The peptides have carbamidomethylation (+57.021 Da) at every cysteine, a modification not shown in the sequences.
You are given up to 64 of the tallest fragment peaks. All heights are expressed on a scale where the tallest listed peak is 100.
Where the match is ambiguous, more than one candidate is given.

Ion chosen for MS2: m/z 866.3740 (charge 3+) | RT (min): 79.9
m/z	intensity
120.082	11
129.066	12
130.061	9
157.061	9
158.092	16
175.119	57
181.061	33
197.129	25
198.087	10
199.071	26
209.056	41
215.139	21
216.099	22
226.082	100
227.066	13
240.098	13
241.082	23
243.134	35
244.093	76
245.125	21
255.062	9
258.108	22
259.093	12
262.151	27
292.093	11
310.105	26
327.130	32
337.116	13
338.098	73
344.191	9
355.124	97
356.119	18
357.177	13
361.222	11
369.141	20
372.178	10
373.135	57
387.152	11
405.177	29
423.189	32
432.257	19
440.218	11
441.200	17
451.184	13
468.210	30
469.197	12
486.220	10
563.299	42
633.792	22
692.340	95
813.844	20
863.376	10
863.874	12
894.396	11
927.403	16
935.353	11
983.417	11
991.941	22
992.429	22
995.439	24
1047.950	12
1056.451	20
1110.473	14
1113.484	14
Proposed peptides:
* ENELEEQVMNDRDTSDEMAVSR	0.99
Chemical formula: C101H165N31O45S2 | Monoisotopic mass: 2596.1017 Da | Error: -0.6 ppm | Intensity explained: 68% | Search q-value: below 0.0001 | Precursor neutral mass: 2596.100 Da | Order not shown by the fragments: E1-N2, M9-D11, S15-D16
Labelled peaks: 226.082 = b2-H2O, 355.124 = b3-H2O, 692.340 = y6, 244.093 = b2, 175.119 = y1, 373.135 = b3, 563.299 = y5, 243.134 = int(EL), 468.210 = b4-H2O, 262.151 = y2, 995.439 = y9, 241.082 = int(EE-H2O), 258.108 = int(EQ), 216.099 = a2, 633.792 = y11++, 991.941 = y17++, 215.139 = int(EL-CO), 245.125 = y2-NH3, 813.844 = y14++, 369.141 = int(EEQ-H2O), 1056.451 = y18++, 432.257 = y4, 158.092 = y1-NH3, 927.403 = y16++, 1110.473 = y10, 357.177 = int(NEL), 240.098 = int(EQ-H2O), 227.066 = b2-NH3, 469.197 = b4-NH3, 1047.950 = y18-NH3++, 863.874 = y15++ isotope, 259.093 = int(EE), 894.396 = y8, 387.152 = int(EEQ), 361.222 = y3, 983.417 = y17-NH3++, 486.220 = b4, 372.178 = int(ELE), 863.376 = y15++, 344.191 = y3-NH3

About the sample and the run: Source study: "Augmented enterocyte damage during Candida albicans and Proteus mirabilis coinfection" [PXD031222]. The study covers Candida albicans and Proteus mirabilis HI4320. Sample conditions: strain: HI4320; medium: KBM cell culture medium; treatment: none (unconditioned medium); time: 5 h. Proteins were subjected to digestion with trypsin. The mass spectrometer used for acquisition was Q Exactive HF.